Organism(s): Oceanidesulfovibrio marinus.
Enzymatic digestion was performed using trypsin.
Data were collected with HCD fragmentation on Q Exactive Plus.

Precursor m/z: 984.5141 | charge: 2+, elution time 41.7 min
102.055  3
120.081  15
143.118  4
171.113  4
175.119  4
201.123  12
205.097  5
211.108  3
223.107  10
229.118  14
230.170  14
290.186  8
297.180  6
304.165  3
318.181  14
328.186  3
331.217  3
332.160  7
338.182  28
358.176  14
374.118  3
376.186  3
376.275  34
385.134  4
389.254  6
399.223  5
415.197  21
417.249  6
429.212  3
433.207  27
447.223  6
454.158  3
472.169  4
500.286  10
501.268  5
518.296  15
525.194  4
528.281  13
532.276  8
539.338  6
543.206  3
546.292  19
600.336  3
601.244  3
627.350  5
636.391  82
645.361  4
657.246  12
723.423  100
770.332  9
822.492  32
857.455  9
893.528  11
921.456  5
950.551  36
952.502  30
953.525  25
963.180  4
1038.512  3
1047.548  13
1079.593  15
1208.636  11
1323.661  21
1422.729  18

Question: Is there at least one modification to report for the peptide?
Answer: Yes, list a TMT 6/10/11-plex tag on K16.

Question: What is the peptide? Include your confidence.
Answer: EVFGIVDEEGAVSPYK[TMT6plex] 0.99

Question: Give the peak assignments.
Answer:
m/z 102.055: a1
m/z 120.081: imm. F
m/z 143.118: internal GI-CO
m/z 171.113: internal GI
m/z 201.123: a2
m/z 205.097: internal FG
m/z 211.108: b2-H2O
m/z 229.118: b2
m/z 230.170: intact tag
m/z 304.165: internal VFG
m/z 318.181: internal FGI
m/z 328.186: internal IVD
m/z 358.176: b3-H2O
m/z 374.118: internal DEE
m/z 376.186: b3
m/z 376.275: y1
m/z 415.197: b4-H2O
m/z 417.249: internal VFGI
m/z 433.207: b4
m/z 447.223: internal VSPY
m/z 518.296: a5
m/z 528.281: b5-H2O
m/z 539.338: y2
m/z 546.292: b5
m/z 627.350: b6-H2O
m/z 636.391: y3
m/z 645.361: b6
m/z 723.423: y4
m/z 822.492: y5
m/z 893.528: y6
m/z 950.551: y7
m/z 1079.593: y8
m/z 1208.636: y9
m/z 1323.661: y10
m/z 1422.729: y11

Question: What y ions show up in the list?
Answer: y1, y2, y3, y4, y5, y6, y7, y8, y9, y10 and y11.